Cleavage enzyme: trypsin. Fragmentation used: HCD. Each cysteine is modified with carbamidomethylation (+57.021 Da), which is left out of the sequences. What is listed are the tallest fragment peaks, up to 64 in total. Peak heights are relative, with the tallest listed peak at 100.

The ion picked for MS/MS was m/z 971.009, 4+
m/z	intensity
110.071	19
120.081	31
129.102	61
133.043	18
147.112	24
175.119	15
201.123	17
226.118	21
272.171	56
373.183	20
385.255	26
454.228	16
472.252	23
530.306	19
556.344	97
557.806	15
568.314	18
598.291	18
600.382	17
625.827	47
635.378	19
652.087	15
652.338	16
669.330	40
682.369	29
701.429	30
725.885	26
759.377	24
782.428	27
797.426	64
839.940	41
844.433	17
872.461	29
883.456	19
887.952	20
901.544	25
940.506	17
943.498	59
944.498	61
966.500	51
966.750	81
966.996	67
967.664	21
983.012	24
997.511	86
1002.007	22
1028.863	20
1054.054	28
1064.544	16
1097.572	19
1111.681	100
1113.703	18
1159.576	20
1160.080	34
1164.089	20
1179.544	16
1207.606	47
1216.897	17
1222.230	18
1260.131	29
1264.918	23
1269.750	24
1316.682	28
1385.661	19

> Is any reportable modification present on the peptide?
No reportable modification.

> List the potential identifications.
SREPQAKPQLDLSIDSLDLSCEEGTPLSITSKLPR [0.99]

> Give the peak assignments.
y10 at 1111.681, y10 2+ at 556.344, b18 2+ at 997.511, parent-NH3 4+ at 966.750, parent-NH3 4+ isotope at 966.996, b7 at 797.426, y17 2+ at 944.498, y2 at 272.171, parent-H2O 4+ at 966.500, y22-NH3 2+ at 1207.606, b11 2+ at 625.827, b15 2+ at 839.940, b6 at 669.330, y21 2+ isotope at 1160.080, y6 at 701.429, b12 2+ at 682.369, b19 2+ at 1054.054, b14 2+ at 782.428, y3 at 385.255, b13 2+ at 725.885, y8 at 901.544, y12 at 1269.750, y18 2+ at 1002.007, PQ internal at 226.118, y16 2+ at 887.952, y28 3+ at 1028.863, y21 2+ at 1159.576, b3 at 373.183, b20 2+ at 1097.572, y12 2+ at 635.378, b16 2+ at 883.456, b25 2+ at 1385.661, imm(C(cam)) at 133.043, b10 2+ at 568.314, b5 at 598.291, y5 at 600.382, LS internal at 201.123, y15 2+ at 844.433, PQLD internal at 454.228, y1 at 175.119

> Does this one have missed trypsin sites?
2 missed: after R2 and K32.

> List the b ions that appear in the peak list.
b3, b5, b6, b7, b10, b11, b12, b13, b14, b15, b16, b18, b19, b20 and b25.

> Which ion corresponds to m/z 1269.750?
m/z 1269.750 is due to y12, that is, the last 12 residues (GTPLSITSKLPR), charge 1+.

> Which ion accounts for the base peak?
The signal at m/z 1111.681 corresponds to y10, namely the last 10 residues (PLSITSKLPR), charge 1+.